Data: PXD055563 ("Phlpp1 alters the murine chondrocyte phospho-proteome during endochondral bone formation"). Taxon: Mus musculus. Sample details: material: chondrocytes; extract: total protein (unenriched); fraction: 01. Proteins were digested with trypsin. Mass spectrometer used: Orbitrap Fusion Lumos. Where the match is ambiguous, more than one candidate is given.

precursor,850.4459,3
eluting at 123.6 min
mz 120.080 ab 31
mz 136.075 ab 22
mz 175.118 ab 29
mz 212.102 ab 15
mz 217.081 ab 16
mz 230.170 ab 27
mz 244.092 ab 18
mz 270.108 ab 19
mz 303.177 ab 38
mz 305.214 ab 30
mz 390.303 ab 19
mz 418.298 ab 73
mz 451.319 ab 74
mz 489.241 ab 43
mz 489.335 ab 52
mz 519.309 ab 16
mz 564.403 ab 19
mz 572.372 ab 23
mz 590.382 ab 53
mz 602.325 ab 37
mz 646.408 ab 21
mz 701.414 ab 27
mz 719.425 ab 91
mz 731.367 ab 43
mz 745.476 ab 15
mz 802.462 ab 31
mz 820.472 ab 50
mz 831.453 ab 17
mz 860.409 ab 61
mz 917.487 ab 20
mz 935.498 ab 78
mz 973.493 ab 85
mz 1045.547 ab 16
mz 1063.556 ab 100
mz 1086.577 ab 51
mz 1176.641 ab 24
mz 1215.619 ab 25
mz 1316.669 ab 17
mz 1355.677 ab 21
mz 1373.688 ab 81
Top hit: (tmtpro)-IATETDQIGTEIIEELGEQR - almost certain, 99%
PTMs: a TMTpro tag on the N-terminus
Calculated monoisotopic mass: 2548.3193 Da
Error: -1.3 ppm
Share of listed intensity explained: 82%
Backbone bonds with an ion: 18 of 19
Species: Mus musculus
Precursor neutral mass: 2548.316 Da
Order not shown by the fragments: G17-E18
What each peak is: 175.118 y1; 217.081 int TD; 244.092 int DQ; 303.177 y2; 305.214 cleaved tag; 390.303 a1; 418.298 b1; 489.241 y4; 489.335 b2; 572.372 b3-H2O; 590.382 b3; 602.325 y5; 701.414 b4-H2O; 719.425 b4; 731.367 y6; 802.462 b5-H2O; 820.472 b5; 860.409 y7; 917.487 b6-H2O; 935.498 b6; 973.493 y8; 1045.547 b7-H2O; 1063.556 b7; 1086.577 y9; 1176.641 b8; 1215.619 y10; 1316.669 y11; 1355.677 y12-H2O; 1373.688 y12